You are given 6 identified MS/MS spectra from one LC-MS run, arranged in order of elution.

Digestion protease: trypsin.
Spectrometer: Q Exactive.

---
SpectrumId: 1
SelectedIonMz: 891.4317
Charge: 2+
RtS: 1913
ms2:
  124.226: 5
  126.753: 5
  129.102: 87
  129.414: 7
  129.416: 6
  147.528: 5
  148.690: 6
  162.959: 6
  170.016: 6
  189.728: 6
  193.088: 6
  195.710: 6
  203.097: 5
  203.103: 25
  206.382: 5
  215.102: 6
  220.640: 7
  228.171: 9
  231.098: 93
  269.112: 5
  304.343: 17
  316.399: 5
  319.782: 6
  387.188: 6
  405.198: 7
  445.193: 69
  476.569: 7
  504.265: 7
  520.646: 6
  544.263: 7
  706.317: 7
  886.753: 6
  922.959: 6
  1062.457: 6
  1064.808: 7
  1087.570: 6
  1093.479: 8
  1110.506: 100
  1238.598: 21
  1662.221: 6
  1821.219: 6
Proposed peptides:
1. TEVDVKPEENHVEEK [probable]
Peak assignments:
| m/z | ion |
|---|---|
| 129.102 | y1-H2O |
| 203.103 | a2 |
| 215.102 | internal VD |
| 228.171 | internal VK |
| 231.098 | b2 |
| 387.188 | y3-H2O |
| 405.198 | y3 |
| 445.193 | b4 |
| 504.265 | y4 |
| 544.263 | b5 |
| 706.317 | internal PEENHV |
| 1093.479 | y9-NH3 |
| 1110.506 | y9 |
| 1238.598 | y10 |

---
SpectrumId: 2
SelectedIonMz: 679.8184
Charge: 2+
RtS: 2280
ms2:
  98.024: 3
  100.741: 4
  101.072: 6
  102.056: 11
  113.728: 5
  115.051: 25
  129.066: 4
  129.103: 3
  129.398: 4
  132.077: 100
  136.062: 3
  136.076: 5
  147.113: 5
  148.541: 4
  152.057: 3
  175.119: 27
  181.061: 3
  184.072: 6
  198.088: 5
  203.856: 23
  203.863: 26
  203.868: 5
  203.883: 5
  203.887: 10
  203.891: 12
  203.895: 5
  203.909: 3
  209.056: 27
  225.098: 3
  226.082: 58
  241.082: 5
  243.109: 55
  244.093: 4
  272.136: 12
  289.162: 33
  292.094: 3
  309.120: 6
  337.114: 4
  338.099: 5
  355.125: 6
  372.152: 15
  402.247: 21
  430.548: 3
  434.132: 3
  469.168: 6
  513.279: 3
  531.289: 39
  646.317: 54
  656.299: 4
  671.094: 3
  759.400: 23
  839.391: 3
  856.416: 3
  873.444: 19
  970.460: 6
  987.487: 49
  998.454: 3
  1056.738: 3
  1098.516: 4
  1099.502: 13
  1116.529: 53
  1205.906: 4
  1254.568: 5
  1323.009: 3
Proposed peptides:
1. NQENNLDEINR [secure]
Peak assignments:
| m/z | ion |
|---|---|
| 101.072 | imm(Q) |
| 102.056 | imm(E) |
| 175.119 | y1 |
| 225.098 | b2-H2O |
| 226.082 | b2-NH3 |
| 243.109 | b2 |
| 244.093 | internal EN |
| 272.136 | y2-NH3 |
| 289.162 | y2 |
| 355.125 | b3-NH3 |
| 372.152 | b3 |
| 402.247 | y3 |
| 469.168 | b4-NH3 |
| 513.279 | y4-H2O |
| 531.289 | y4 |
| 646.317 | y5 |
| 759.400 | y6 |
| 856.416 | y7-NH3 |
| 873.444 | y7 |
| 970.460 | y8-NH3 |
| 987.487 | y8 |
| 1098.516 | y9-H2O |
| 1099.502 | y9-NH3 |
| 1116.529 | y9 |

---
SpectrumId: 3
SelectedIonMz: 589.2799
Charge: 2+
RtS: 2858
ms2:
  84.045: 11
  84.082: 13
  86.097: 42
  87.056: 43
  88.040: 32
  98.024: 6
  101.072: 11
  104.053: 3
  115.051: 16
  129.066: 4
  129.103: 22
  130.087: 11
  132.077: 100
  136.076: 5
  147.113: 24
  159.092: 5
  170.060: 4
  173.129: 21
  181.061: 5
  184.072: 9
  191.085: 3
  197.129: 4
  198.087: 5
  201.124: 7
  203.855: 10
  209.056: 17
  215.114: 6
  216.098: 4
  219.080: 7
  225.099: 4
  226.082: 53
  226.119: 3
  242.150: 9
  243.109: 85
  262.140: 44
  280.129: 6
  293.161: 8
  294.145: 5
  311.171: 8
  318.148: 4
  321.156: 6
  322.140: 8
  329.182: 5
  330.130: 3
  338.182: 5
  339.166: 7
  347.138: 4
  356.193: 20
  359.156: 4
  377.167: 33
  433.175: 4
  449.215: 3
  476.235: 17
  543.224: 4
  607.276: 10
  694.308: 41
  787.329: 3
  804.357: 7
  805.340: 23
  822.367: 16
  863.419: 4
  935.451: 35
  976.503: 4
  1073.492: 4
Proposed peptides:
1. NQLQSMVDDK [secure]
Peak assignments:
| m/z | ion |
|---|---|
| 84.045 | imm(Q-NH3) |
| 84.082 | imm(K-NH3) |
| 86.097 | imm(L/I) |
| 87.056 | a1 |
| 88.040 | imm(D) |
| 101.072 | imm(Q) |
| 104.053 | imm(M) |
| 129.103 | y1-H2O |
| 130.087 | y1-NH3 |
| 147.113 | y1 |
| 191.085 | internal SM-CO |
| 198.087 | internal QS-H2O |
| 215.114 | a2 |
| 216.098 | internal QS |
| 219.080 | internal SM |
| 225.099 | b2-H2O |
| 226.082 | b2-NH3 |
| 242.150 | internal QL |
| 243.109 | b2 |
| 262.140 | y2 |
| 311.171 | internal LQS-H2O |
| 318.148 | internal SMV |
| 329.182 | internal LQS |
| 330.130 | internal VDD |
| 338.182 | b3-H2O |
| 339.166 | b3-NH3 |
| 347.138 | internal QSM |
| 356.193 | b3 |
| 359.156 | y3-H2O |
| 377.167 | y3 |
| 433.175 | internal SMVD |
| 476.235 | y4 |
| 607.276 | y5 |
| 694.308 | y6 |
| 804.357 | y7-H2O |
| 805.340 | y7-NH3 |
| 822.367 | y7 |
| 935.451 | y8 |

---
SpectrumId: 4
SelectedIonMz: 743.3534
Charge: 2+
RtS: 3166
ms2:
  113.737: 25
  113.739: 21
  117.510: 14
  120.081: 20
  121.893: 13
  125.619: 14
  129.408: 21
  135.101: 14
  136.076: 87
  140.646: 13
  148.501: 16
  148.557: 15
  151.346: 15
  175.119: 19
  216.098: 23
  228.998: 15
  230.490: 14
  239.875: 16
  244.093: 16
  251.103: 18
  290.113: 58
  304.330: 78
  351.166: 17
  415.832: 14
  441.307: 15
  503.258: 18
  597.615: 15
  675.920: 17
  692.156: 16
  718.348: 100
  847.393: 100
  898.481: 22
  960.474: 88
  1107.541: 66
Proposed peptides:
1. YSGAFLEGGTPSGSR [secure]
Peak assignments:
| m/z | ion |
|---|---|
| 120.081 | imm(F) |
| 136.076 | imm(Y) |
| 175.119 | y1 |
| 216.098 | internal SGA |
| 244.093 | internal EGG |
| 251.103 | b2 |
| 290.113 | b3-H2O |
| 351.166 | y8-NH3++ |
| 503.258 | y5 |
| 718.348 | y8 |
| 847.393 | y9 |
| 960.474 | y10 |
| 1107.541 | y11 |

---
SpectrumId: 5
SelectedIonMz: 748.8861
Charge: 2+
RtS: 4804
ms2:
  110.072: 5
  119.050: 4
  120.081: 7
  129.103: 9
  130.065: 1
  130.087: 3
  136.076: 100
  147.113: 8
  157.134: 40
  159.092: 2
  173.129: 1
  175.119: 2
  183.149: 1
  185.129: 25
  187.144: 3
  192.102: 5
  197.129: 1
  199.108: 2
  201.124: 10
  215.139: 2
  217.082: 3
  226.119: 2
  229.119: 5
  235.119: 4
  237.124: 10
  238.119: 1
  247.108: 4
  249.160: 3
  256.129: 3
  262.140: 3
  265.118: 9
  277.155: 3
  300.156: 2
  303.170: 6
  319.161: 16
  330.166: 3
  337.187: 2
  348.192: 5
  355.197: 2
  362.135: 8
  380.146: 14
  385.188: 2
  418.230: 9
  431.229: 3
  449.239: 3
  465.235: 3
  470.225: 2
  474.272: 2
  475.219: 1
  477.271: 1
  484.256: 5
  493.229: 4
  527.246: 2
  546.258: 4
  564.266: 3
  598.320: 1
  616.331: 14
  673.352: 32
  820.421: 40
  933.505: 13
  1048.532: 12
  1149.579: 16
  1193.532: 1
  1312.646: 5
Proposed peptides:
1. ALYTDIFGPTVGDK [secure]
Peak assignments:
| m/z | ion |
|---|---|
| 120.081 | imm(F) |
| 129.103 | y1-H2O |
| 130.087 | y1-NH3 |
| 136.076 | imm(Y) |
| 147.113 | y1 |
| 157.134 | a2 |
| 173.129 | internal TV-CO |
| 185.129 | b2 |
| 199.108 | internal PT |
| 201.124 | internal TV |
| 217.082 | internal TD |
| 229.119 | internal DI |
| 237.124 | internal YT-CO |
| 238.119 | internal GPT-H2O |
| 247.108 | internal YT-H2O |
| 249.160 | internal LY-CO |
| 256.129 | internal GPT |
| 262.140 | y2 |
| 265.118 | internal YT |
| 277.155 | internal LY |
| 319.161 | y3 |
| 330.166 | internal TDI |
| 348.192 | b3 |
| 355.197 | internal GPTV |
| 362.135 | internal YTD-H2O |
| 380.146 | internal YTD |
| 418.230 | y4 |
| 431.229 | b4-H2O |
| 449.239 | b4 |
| 470.225 | internal PTVGD |
| 493.229 | internal LYTD |
| 546.258 | b5-H2O |
| 564.266 | b5 |
| 598.320 | y6-H2O |
| 616.331 | y6 |
| 673.352 | y7 |
| 820.421 | y8 |
| 933.505 | y9 |
| 1048.532 | y10 |
| 1149.579 | y11 |
| 1312.646 | y12 |

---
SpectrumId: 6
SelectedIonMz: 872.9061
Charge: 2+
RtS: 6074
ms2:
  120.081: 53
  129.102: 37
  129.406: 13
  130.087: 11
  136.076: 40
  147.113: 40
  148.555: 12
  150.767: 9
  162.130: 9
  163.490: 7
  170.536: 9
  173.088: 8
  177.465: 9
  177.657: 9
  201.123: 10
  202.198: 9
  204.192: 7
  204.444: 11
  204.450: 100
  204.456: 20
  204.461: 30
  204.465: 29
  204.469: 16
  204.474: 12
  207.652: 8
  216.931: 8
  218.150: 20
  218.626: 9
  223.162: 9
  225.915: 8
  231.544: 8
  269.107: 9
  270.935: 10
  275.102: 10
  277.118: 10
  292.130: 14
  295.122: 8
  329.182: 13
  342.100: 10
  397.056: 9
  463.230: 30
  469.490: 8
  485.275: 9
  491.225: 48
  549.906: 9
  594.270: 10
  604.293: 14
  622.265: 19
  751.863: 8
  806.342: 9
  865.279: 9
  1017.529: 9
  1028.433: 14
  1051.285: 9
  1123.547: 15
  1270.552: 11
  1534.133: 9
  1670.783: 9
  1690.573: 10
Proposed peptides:
1. (pyro)-QIEHMMQFIEQEAK [secure]
Peak assignments:
| m/z | ion |
|---|---|
| 120.081 | imm(F) |
| 129.102 | y1-H2O |
| 130.087 | y1-NH3 |
| 147.113 | y1 |
| 201.123 | y2-NH3 |
| 218.150 | y2 |
| 329.182 | y3-H2O |
| 463.230 | a4 |
| 491.225 | b4 |
| 594.270 | a5 |
| 604.293 | y5 |
| 622.265 | b5 |
| 1028.433 | b8 |
| 1123.547 | y9 |
| 1270.552 | b10 |